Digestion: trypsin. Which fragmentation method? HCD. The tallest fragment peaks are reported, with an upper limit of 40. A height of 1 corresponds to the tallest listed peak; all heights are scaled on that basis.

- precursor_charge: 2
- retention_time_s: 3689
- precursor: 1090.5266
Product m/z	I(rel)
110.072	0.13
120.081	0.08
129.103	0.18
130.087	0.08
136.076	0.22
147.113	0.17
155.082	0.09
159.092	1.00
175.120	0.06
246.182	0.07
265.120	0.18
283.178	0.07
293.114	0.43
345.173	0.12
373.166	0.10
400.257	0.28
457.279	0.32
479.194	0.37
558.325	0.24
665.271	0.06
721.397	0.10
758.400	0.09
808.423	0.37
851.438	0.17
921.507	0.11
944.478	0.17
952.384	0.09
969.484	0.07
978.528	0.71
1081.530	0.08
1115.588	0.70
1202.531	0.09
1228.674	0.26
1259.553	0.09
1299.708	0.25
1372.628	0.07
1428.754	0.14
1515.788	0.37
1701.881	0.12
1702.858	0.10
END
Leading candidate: YEWWSEALHGISYTGPGVK 99%
Elemental formula: C103H142N24O29
Calculated mass: 2179.0375 Da
Error: +0.5 ppm
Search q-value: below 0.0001
Neutral mass: 2179.039 Da
Stretches of unproven order: Y1-E2, P16-G17
Fragment assignments: 159.092: immonium W, 978.528: y10, 1115.588: y11, 293.114: b2, 479.194: b3, 808.423: y8, 1515.788: y15, 457.279: y5, 400.257: y4, 1228.674: y12, 1299.708: y13, 558.325: y6, 136.076: immonium Y, 265.120: a2, 129.103: y1-H2O, 147.113: y1, 851.438: y16^2+, 944.478: y17^2+, 1428.754: y14, 110.072: immonium H, 1701.881: y16, 345.173: internal WW-CO, 921.507: y9, 373.166: internal WW, 721.397: y7, 758.400: y15^2+, 155.082: internal GP, 952.384: b7, 1202.531: b9, 1259.553: b10, 130.087: y1-NH3, 1081.530: p-H2O^2+, 246.182: y2, 1372.628: b11, 665.271: b4